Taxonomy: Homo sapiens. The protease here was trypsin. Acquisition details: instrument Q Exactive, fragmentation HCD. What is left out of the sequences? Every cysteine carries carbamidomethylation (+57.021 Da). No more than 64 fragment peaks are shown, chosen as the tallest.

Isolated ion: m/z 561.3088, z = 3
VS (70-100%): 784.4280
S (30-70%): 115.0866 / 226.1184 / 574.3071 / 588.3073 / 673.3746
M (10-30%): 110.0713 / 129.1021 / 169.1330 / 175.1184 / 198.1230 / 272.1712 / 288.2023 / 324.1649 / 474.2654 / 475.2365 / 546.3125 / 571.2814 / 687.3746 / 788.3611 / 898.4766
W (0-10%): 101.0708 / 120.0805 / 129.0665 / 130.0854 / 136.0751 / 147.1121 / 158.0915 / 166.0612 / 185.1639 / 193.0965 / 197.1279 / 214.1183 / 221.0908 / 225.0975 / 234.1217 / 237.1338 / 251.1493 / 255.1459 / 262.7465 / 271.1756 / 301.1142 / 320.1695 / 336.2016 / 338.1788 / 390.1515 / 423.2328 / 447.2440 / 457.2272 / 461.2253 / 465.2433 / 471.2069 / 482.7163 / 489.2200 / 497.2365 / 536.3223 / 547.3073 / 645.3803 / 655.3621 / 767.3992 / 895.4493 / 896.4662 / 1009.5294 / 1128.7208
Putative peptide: LHSHVVPQPVNGEIR
Estimated probability: 99%
Modified residues: none
Molecular formula: C74H120N24O21
Matched intensity: 78%
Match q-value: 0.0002
Organism: Homo sapiens
Ions assigned: {"immonium Q": 101.0708, "immonium H": 110.0713, "y(1)-NH3": 158.0915, "int(VP-CO)": 169.1330, "y(1)": 175.1184, "int(VP)": 197.1279, "int(PQ-CO)": 198.1230, "int(VN)": 214.1183, "int(HS)": 225.0975, "int(PQ)": 226.1184, "int(HV)": 237.1338, "b(2)": 251.1493, "y(2)-NH3": 271.1756, "y(2)": 288.2023, "int(NGE)": 301.1142, "b(3)-H2O": 320.1695, "int(SHV)": 324.1649, "int(HVV)": 336.2016, "b(3)": 338.1788, "int(SHVV)": 423.2328, "a(4)": 447.2440, "b(4)-H2O": 457.2272, "int(HSHV)": 461.2253, "y(4)": 474.2654, "b(4)": 475.2365, "int(PVNGE)": 497.2365, "a(5)": 546.3125, "y(5)-NH3": 571.2814, "b(5)": 574.3071, "y(5)": 588.3073, "a(6)": 645.3803, "b(6)-H2O": 655.3621, "b(6)": 673.3746, "y(6)": 687.3746, "y(7)-NH3": 767.3992, "y(7)": 784.4280, "b(8)": 898.4766, "y(9)": 1009.5294}